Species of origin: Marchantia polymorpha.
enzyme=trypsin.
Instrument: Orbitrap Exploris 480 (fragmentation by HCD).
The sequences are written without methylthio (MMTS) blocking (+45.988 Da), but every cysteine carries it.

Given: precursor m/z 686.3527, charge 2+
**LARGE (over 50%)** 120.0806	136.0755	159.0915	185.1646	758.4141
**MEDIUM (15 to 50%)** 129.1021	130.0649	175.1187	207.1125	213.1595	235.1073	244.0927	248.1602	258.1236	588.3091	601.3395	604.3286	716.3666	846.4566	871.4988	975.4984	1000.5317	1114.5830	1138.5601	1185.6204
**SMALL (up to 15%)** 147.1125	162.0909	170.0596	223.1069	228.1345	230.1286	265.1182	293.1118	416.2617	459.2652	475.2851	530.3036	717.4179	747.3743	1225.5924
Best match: WANEIGIENLGR, 99%
Elemental formula: C60H94N18O19; Precursor error: -2.5 ppm; Bond coverage: 8 of 11; Species: Marchantia polymorpha; Order not fixed by the main ion series: G6-I7, N9-G11
Annotation: 159.09 (immonium W), 175.12 (y_1), 230.13 (a_2), 258.12 (b_2), 459.27 (y_4), 588.31 (y_5), 758.41 (y_7), 871.50 (y_8), 1000.53 (y_9), 1114.58 (y_10), 1185.62 (y_11)